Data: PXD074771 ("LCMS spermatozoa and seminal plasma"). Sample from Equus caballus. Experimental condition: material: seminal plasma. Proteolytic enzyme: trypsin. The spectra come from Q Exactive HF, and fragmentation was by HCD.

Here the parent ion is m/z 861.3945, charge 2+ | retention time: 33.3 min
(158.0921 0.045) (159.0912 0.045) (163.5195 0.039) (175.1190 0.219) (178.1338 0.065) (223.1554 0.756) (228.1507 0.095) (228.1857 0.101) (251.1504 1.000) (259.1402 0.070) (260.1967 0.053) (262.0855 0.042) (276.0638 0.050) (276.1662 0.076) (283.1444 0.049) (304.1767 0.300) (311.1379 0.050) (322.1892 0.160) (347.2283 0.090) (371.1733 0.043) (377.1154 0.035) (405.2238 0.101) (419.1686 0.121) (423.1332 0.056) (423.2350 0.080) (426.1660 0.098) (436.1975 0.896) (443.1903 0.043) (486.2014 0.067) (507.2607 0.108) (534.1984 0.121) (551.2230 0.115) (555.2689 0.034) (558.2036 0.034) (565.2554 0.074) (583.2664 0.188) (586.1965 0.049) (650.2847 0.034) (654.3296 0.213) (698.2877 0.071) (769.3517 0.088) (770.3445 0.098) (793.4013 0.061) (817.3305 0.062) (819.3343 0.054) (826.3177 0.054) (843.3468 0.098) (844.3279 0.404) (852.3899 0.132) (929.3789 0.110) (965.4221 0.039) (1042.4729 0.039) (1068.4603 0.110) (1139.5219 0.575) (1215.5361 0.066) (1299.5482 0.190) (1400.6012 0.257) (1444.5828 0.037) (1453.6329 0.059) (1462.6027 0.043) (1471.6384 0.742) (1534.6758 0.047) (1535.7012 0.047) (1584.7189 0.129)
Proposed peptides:
- HLATC[Carbamidomethyl]PLC[Carbamidomethyl]DFC[Carbamidomethyl]SLK (near certain, 99%)
Mods: carbamidomethylation on C5, carbamidomethylation on C8 and carbamidomethylation on C11; Monoisotopic mass: 1720.7735 Da; Precursor mass error: +0.5 ppm; Matched intensity: 65%; Bonds covered: 12 of 13; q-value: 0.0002; Observed mass: 1720.774 Da; Order not fixed by the main ion series: L13-K14
Labelled peaks: y2 at 260.1967 | y3 at 347.2283 | y4 at 507.2607 | y5 at 654.3296 | y6 at 769.3517 | y7 at 929.3789 | y8 at 1042.4729 | y9 at 1139.5219 | y10 at 1299.5482 | y10^2 at 650.2847 | y11 at 1400.6012 | y12 at 1471.6384 | y13 at 1584.7189 | b2 at 251.1504 | b3 at 322.1892 | b4 at 423.2350 | b5 at 583.2664 | b7 at 793.4013 | b9 at 1068.4603 | b10 at 1215.5361 | b12 at 1462.6027 | y12-H2O at 1453.6329 | b3-H2O at 304.1767 | b4-H2O at 405.2238 | b5-H2O at 565.2554 | b12-H2O at 1444.5828 | a2 at 223.1554 | a5 at 555.2689 | p-H2O^2 at 852.3899 | TC[Carbamidomethyl] internal at 262.0855 | C[Carbamidomethyl]D internal at 276.0638 | C[Carbamidomethyl]PL internal at 371.1733 | C[Carbamidomethyl]DF internal at 423.1332 | PLC[Carbamidomethyl]D internal at 486.2014